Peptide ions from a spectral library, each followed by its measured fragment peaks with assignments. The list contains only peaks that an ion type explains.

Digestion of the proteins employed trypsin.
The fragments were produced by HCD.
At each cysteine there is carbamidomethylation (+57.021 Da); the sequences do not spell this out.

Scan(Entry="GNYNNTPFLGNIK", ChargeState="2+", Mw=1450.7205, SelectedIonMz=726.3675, masses=np.array([155.0451, 172.0717, 260.1996, 431.2619, 529.2726, 544.3431, 788.4611, 889.5002, 1003.5424, 1117.6023]), heights=np.array([201, 545, 156, 506, 183, 304, 1000, 161, 181, 194]), annotation=["b2-17", "b2", "y2", "y4", "int(PFLGN)", "y5", "y7", "y8", "y9", "y10"])
Certainty: 99%

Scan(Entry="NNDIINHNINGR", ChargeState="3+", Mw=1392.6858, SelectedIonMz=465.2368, masses=np.array([175.1192, 346.1847, 355.6908, 404.1970, 412.7109, 460.7391, 469.2501, 573.3096, 710.3654, 824.4170]), heights=np.array([271, 307, 520, 521, 932, 400, 428, 1000, 357, 473]), annotation=["y1", "y3", "y6^2+", "y7-17^2+", "y7^2+", "y8-17^2+", "y8^2+", "y5", "y6", "y7"])
Certainty: 99%